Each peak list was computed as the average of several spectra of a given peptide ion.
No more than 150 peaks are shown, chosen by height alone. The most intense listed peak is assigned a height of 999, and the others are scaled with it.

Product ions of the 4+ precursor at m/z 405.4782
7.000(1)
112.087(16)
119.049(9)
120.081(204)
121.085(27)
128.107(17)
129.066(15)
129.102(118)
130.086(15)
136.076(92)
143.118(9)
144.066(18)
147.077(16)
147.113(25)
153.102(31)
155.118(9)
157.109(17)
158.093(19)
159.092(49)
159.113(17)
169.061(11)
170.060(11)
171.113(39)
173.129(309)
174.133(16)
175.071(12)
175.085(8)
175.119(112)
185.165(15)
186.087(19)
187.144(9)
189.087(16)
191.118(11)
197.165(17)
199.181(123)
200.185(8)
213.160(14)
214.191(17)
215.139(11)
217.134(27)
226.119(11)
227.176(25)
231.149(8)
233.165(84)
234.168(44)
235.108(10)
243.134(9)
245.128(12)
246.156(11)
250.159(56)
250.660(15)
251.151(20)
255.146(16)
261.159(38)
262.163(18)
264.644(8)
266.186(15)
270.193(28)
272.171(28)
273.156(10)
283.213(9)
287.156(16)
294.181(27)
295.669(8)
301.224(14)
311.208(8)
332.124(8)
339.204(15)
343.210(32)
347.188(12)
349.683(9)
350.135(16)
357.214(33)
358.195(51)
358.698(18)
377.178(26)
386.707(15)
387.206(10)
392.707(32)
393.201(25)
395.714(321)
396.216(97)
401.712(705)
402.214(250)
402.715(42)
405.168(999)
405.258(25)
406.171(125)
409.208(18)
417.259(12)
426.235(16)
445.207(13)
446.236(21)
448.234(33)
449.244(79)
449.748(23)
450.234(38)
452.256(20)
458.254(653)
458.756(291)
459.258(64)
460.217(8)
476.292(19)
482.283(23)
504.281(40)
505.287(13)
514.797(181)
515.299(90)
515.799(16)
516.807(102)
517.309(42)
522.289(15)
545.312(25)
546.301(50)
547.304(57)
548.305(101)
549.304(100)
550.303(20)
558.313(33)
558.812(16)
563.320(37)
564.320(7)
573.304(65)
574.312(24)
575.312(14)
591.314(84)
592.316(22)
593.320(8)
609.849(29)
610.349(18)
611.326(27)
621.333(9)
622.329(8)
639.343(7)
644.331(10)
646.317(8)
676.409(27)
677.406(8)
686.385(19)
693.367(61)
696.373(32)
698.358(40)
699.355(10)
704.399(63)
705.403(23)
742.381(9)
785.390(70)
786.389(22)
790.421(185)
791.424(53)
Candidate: KIDFSLISSERAPR, very high, 99%
Molecular formula: C71H119N21O22
Theoretical neutral mass: 1617.8839 Da
Matched intensity: 50%
Bond coverage: 10 of 13
Source protein: Ribonuclease R (rnr, P21499)
Protein positions: 719-732
Protein's organism: Escherichia coli
Stretches of unproven order: K1-D3, S9-E10
Matched peaks: 112.087 (immonium R-NH3) | 120.081 (immonium F) | 121.085 (immonium F M+1) | 147.077 (internal SS-CO) | 157.109 (y1-H2O) | 158.093 (y1-NH3) | 175.071 (internal SS) | 175.119 (y1) | 199.181 (internal LI-CO) | 200.185 (internal LI-CO M+1) | 214.191 (a2) | 227.176 (internal LI) | 235.108 (internal FS) | 250.159 (y4^2+) | 250.660 (y4^2+ M+1) | 255.146 (y2-NH3) | 272.171 (y2) | 287.156 (b5-H2O^2+) | 332.124 (internal DFS-H2O) | 339.204 (b3-H2O) | 343.210 (y3) | 349.683 (y6-NH3^2+) | 350.135 (internal DFS) | 357.214 (b3) | 358.195 (y6^2+) | 358.698 (y6^2+ M+1) | 392.707 (y7-H2O^2+) | 393.201 (y7-NH3^2+) | 401.712 (y7^2+) | 402.214 (y7^2+ M+1) | 402.715 (y7^2+ M+2) | 426.235 (b11^3+) | 449.244 (y8-H2O^2+) | 449.748 (y8-H2O^2+ M+1) | 458.254 (y8^2+) | 458.756 (y8^2+ M+1) | 459.258 (y8^2+ M+2) | 460.217 (internal SSER) | 476.292 (a4) | 504.281 (b4) | 505.287 (b4 M+1) | 514.797 (y9^2+) | 515.299 (y9^2+ M+1) | 515.799 (y9^2+ M+2) | 558.313 (y10^2+) | 558.812 (y10^2+ M+1) | 563.320 (a5) | 564.320 (a5 M+1) | 573.304 (b5-H2O) | 574.312 (b5-H2O M+1) | 575.312 (b5-H2O M+2) | 591.314 (b5) | 592.316 (b5 M+1) | 593.320 (b5 M+2) | 611.326 (y5-NH3) | 676.409 (a6) | 677.406 (a6 M+1) | 686.385 (b6-H2O) | 698.358 (y6-NH3) | 699.355 (y6-NH3 M+1) | 704.399 (b6) | 705.403 (b6 M+1) | 785.390 (y7-NH3) | 786.389 (y7-NH3 M+1)

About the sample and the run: Species: Escherichia coli. Note that fragmentation was by HCD.